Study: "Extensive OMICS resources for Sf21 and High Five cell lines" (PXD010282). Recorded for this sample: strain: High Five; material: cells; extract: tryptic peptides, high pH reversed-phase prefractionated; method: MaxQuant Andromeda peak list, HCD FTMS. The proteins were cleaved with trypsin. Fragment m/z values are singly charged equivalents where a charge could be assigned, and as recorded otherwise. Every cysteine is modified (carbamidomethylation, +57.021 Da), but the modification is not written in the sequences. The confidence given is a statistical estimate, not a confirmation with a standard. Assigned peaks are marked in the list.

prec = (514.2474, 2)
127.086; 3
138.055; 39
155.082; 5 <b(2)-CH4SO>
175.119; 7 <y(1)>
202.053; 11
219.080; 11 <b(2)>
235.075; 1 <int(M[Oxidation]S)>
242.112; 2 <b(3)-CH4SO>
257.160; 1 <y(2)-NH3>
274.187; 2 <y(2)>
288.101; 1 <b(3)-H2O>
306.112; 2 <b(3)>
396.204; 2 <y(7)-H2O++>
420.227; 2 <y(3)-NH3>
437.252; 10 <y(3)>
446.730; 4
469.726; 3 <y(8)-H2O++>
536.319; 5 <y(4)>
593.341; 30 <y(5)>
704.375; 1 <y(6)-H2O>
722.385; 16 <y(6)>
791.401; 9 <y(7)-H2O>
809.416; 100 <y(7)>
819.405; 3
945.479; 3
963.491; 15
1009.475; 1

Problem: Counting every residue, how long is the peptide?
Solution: 9 amino acid residues.

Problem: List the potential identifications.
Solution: AM[Oxidation]SEGVYVR, 99%